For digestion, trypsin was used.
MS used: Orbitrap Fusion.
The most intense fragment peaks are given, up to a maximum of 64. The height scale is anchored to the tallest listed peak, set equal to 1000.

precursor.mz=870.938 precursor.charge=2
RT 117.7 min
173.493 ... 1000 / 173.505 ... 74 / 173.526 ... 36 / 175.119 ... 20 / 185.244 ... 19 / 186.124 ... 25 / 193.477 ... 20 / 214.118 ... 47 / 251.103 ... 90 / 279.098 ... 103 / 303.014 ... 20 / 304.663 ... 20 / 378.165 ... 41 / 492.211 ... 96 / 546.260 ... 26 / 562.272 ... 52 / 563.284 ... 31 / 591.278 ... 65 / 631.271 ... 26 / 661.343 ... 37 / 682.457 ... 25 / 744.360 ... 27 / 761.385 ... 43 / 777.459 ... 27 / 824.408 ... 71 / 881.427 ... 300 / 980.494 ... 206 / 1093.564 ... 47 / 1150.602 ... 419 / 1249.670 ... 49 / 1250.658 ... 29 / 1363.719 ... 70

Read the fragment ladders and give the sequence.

Since the precursor at m/z 870.938 has charge 2+, its neutral mass is 1739.861 Da.

y-ion series, C-terminus onward, starting at 19.018 (water plus a proton):
y1 175.119: +156.101 = R
y 562.272: +387.153 = residues not identified by this step
y 661.343: +99.071 = V
y 824.408: +163.065 = Y
y 881.427: +57.019 = G
y 980.494: +99.067 = V
y 1093.564: +113.070 = L/I
y 1150.602: +57.038 = G
y 1249.670: +99.068 = V
y 1363.719: +114.049 = N
Gap between the last y ion and the whole peptide (MH+): 377.15 = residues not identified by this step

Reading from the N-terminal end, the b series starts at a proton (1.007):
b2 279.098: +278.091 = a gap (could be D + Y, or F + M, or M + M(+15.99), in either order)
b3 378.165: +99.067 = V
b4 492.211: +114.046 = N
b5 591.278: +99.067 = V
b7 761.385: +170.107 = a gap (could be A + V, or G + L/I, in either order)

These steps get as far as <278.091>VNVGLVGYV<387.153>R, leaving the gaps open. I and L are not distinguished.

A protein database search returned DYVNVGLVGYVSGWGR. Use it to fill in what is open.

The gap of 278.091 is DY, calculated 278.090.
The gap of 387.153 is SGWG, calculated 387.154.
Whole peptide: calculated 1739.863 Da, measured 1739.861.

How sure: high
Annotated peaks: 175.119 is y1; 186.124 is internal-VN-CO; 214.118 is internal-VN; 251.103 is a2; 279.098 is b2; 378.165 is b3; 492.211 is b4; 562.272 is y5; 563.284 is a5; 591.278 is b5; 631.271 is b6-NH3; 661.343 is y6; 744.360 is b7-NH3; 761.385 is b7; 824.408 is y7; 881.427 is y8; 980.494 is y9; 1093.564 is y10; 1150.602 is y11; 1249.670 is y12; 1363.719 is y13